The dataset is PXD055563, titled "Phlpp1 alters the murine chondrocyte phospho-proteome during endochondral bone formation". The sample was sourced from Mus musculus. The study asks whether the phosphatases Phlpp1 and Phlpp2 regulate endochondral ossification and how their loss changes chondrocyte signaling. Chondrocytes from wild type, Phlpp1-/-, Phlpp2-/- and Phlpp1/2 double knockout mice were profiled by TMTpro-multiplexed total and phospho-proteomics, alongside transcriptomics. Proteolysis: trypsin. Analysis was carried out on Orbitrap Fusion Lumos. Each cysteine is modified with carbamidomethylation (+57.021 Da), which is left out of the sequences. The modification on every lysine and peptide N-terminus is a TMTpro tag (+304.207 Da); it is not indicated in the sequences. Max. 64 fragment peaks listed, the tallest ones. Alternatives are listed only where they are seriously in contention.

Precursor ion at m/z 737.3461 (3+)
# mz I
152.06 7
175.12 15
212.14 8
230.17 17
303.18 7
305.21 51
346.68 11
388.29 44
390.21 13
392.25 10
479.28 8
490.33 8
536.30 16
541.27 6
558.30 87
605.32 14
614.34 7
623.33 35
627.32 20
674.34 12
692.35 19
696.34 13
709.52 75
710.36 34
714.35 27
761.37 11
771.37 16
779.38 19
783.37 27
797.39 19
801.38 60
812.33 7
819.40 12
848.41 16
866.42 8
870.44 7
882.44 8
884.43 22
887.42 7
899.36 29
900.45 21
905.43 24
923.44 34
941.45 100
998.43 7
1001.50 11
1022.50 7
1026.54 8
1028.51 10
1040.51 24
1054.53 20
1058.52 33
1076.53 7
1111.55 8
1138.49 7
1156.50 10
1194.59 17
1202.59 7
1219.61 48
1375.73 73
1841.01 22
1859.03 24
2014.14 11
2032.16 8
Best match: SSGSSSSGLGTVSSS(ph)PASQR
Confidence: 95%
Also possible: none found
Modified residues: phosphorylation on S15
Calculated monoisotopic mass: 2209.0184 Da
Bond coverage: 17 of 19
From protein: Histone lysine demethylase PHF8 (Phf8, Q80TJ7)
Residues: 754-773
Observed mass: 2209.016 Da
Stretches of unproven order: S14-S15, P16-A17
Ion assignments: 941.45 b8 | 558.30 y5 | 801.38 y8-H3PO4 | 305.21 whole tag | 623.33 b4 | 923.44 b8-H2O | 710.36 b5 | 1058.52 y11-H3PO4 | 899.36 y8 | 714.35 y7-H3PO4 | 884.43 b7 | 900.45 y9-H3PO4 | 627.32 y6-H3PO4 | 1054.53 b9 | 692.35 b5-H2O | 779.38 b6-H2O | 797.39 b6 | 1194.59 b11-H2O | 536.30 b3 | 175.12 y1 | 605.32 b4-H2O | 390.21 y3 | 1001.50 y10-H3PO4 | 392.25 b1 | 1156.50 y11 | 479.28 b2 | 1111.55 b10 | 866.42 b7-H2O | 1026.54 a9 | 812.33 y7 | 1138.49 y11-H2O | 303.18 y2 | 998.43 y9 | 541.27 y5-NH3